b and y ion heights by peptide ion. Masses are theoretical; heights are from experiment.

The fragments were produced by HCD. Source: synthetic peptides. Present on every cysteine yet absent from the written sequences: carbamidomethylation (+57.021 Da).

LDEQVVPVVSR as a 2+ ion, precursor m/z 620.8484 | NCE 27
229.118 : 13 <b(2)>
262.151 : 4 <y(2)>
279.174 : 3 <y(5)++>
358.161 : 8 <b(3)>
361.219 : 3 <y(3)>
442.272 : 2 <y(8)++>
460.288 : 1 <y(4)>
486.219 : 14 <b(4)>
506.793 : 2 <y(9)++>
557.341 : 100 <y(5)>
585.288 : 17 <b(5)>
656.409 : 60 <y(6)>
684.356 : 7 <b(6)>
755.477 : 34 <y(7)>
883.536 : 12 <y(8)>
1012.579 : 5 <y(9)>
1127.605 : 3 <y(10)>

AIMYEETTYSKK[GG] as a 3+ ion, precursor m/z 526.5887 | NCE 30
185.128 : 84 <b(2)>
261.156 : 2 <y(1)>
316.169 : 16 <b(3)>
320.177 : 9 <y(4)++>
370.701 : 5 <y(5)++>
389.251 : 24 <y(2)>
421.224 : 4 <y(6)++>
476.283 : 83 <y(3)>
479.232 : 4 <b(4)>
485.746 : 2 <y(7)++>
550.267 : 4 <y(8)++>
608.275 : 5 <b(5)>
631.799 : 24 <y(9)++>
639.346 : 100 <y(4)>
697.319 : 26 <y(10)++>
740.394 : 65 <y(5)>
841.441 : 54 <y(6)>
970.484 : 53 <y(7)>
1099.527 : 49 <y(8)>
1262.590 : 10 <y(9)>

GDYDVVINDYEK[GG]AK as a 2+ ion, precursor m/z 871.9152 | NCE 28
147.113 : 3 <y(1)>
218.150 : 6 <y(2)>
451.146 : 45 <b(4)>
460.288 : 14 <y(3)>
550.214 : 48 <b(5)>
589.330 : 6 <y(4)>
649.283 : 30 <b(6)>
752.394 : 16 <y(5)>
762.367 : 7 <b(7)>
867.421 : 18 <y(6)>
981.464 : 72 <y(7)>
1094.548 : 100 <y(8)>
1193.616 : 92 <y(9)>
1292.684 : 19 <y(10)>
1407.711 : 7 <y(11)>

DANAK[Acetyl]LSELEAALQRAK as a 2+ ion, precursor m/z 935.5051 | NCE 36
147.113 : 1 <y(1)>
187.071 : 14 <b(2)>
301.114 : 31 <b(3)>
372.151 : 36 <b(4)>
374.251 : 4 <y(3)>
502.310 : 9 <y(4)>
542.257 : 18 <b(5)>
608.338 : 1 <y(11)++>
615.394 : 11 <y(5)>
655.341 : 6 <b(6)>
664.880 : 2 <y(12)++>
686.431 : 14 <y(6)>
749.933 : 4 <y(13)++>
757.468 : 30 <y(7)>
785.452 : 1 <y(14)++>
886.510 : 30 <y(8)>
999.595 : 37 <y(9)>
1128.637 : 23 <y(10)>
1215.669 : 100 <y(11)>
1328.753 : 71 <y(12)>
1498.859 : 19 <y(13)>
1569.896 : 5 <y(14)>

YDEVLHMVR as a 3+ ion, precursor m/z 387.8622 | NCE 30
175.119 : 24 <y(1)>
203.118 : 2 <y(3)++>
271.647 : 64 <y(4)++>
274.187 : 15 <y(2)>
279.098 : 6 <b(2)>
328.189 : 35 <y(5)++>
377.723 : 19 <y(6)++>
405.228 : 60 <y(3)>
408.140 : 4 <b(3)>
442.245 : 9 <y(7)++>
499.758 : 32 <y(8)++>
542.287 : 100 <y(4)>
655.371 : 77 <y(5)>
754.439 : 25 <y(6)>

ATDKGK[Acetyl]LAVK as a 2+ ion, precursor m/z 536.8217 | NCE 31
147.113 : 70 <y(1)>
173.092 : 18 <b(2)>
246.181 : 26 <y(2)>
288.119 : 3 <b(3)>
317.218 : 22 <y(3)>
322.174 : 5 <b(6)++>
378.716 : 12 <b(7)++>
393.266 : 42 <y(7)++>
414.235 : 9 <b(8)++>
430.302 : 9 <y(4)>
450.779 : 62 <y(8)++>
501.303 : 69 <y(9)++>
600.408 : 8 <y(5)>
643.341 : 23 <b(6)>
657.429 : 100 <y(6)>
756.425 : 28 <b(7)>
785.524 : 29 <y(7)>
827.462 : 45 <b(8)>
900.551 : 73 <y(8)>
926.531 : 25 <b(9)>

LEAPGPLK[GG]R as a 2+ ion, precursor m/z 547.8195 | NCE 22
175.119 : 2 <y(1)>
243.134 : 25 <b(2)>
314.171 : 24 <b(3)>
342.711 : 1 <y(5)++>
391.238 : 100 <y(6)++>
426.756 : 78 <y(7)++>
468.245 : 2 <b(5)>
491.277 : 4 <y(8)++>
627.394 : 4 <y(4)>
684.415 : 6 <y(5)>
781.468 : 49 <y(6)>
852.505 : 17 <y(7)>
920.520 : 1 <b(8)>
981.548 : 1 <y(8)>

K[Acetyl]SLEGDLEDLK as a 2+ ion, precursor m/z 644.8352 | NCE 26
147.113 : 11 <y(1)>
258.145 : 65 <b(2)>
260.197 : 27 <y(2)>
371.229 : 36 <b(3)>
375.224 : 12 <y(3)>
500.271 : 27 <b(4)>
504.266 : 8 <y(4)>
516.266 : 3 <y(9)++>
557.293 : 2 <b(5)>
617.350 : 17 <y(5)>
672.320 : 7 <b(6)>
732.377 : 8 <y(6)>
785.404 : 3 <b(7)>
789.399 : 82 <y(7)>
914.447 : 3 <b(8)>
918.441 : 71 <y(8)>
1029.474 : 15 <b(9)>
1031.526 : 100 <y(9)>
1118.558 : 53 <y(10)>
1142.558 : 4 <b(10)>

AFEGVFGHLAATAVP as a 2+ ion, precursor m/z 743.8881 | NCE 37
116.071 : 100 <y(1)>
215.139 : 11 <y(2)>
219.113 : 32 <b(2)>
348.155 : 7 <b(3)>
405.177 : 8 <b(4)>
479.743 : 3 <b(9)++>
504.245 : 6 <b(5)>
515.261 : 4 <b(10)++>
651.314 : 2 <b(6)>
708.335 : 2 <b(7)>
845.394 : 25 <b(8)>
958.478 : 25 <b(9)>
1029.515 : 23 <b(10)>
1100.552 : 17 <b(11)>
1201.600 : 8 <b(12)>
1272.637 : 8 <b(13)>
1371.706 : 1 <b(14)>

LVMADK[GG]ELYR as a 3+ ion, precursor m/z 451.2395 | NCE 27
175.119 : 18 <y(1)>
213.160 : 39 <b(2)>
338.182 : 30 <y(2)>
344.200 : 3 <b(3)>
411.727 : 12 <y(5)++>
451.266 : 44 <y(3)>
469.241 : 21 <y(6)++>
504.759 : 36 <y(7)++>
530.264 : 2 <b(5)>
570.279 : 100 <y(8)++>
580.309 : 39 <y(4)>
619.814 : 20 <y(9)++>
822.447 : 16 <y(5)>
901.445 : 2 <b(7)>
937.474 : 40 <y(6)>
1008.511 : 39 <y(7)>
1139.551 : 2 <y(8)>

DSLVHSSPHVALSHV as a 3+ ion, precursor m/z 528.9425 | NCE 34
118.086 : 30 <y(1)>
203.066 : 48 <b(2)>
228.134 : 3 <y(4)++>
255.145 : 93 <y(2)>
313.187 : 2 <y(6)++>
316.150 : 55 <b(3)>
342.177 : 52 <y(3)>
363.674 : 2 <b(7)++>
381.716 : 17 <y(7)++>
415.219 : 17 <b(4)>
430.243 : 35 <y(8)++>
455.261 : 22 <y(4)>
473.759 : 7 <y(9)++>
480.730 : 84 <b(9)++>
517.275 : 44 <y(10)++>
526.298 : 85 <y(5)>
530.265 : 38 <b(10)++>
552.278 : 16 <b(5)>
565.783 : 51 <b(11)++>
585.804 : 100 <y(11)++>
622.325 : 14 <b(12)++>
625.367 : 52 <y(6)>
635.339 : 26 <y(12)++>
639.310 : 6 <b(6)>
665.841 : 19 <b(13)++>
691.881 : 6 <y(13)++>
726.342 : 22 <b(7)>
734.371 : 5 <b(14)++>
762.426 : 16 <y(7)>
823.394 : 10 <b(8)>
859.478 : 20 <y(8)>
946.510 : 15 <y(9)>
960.453 : 9 <b(9)>
1033.542 : 23 <y(10)>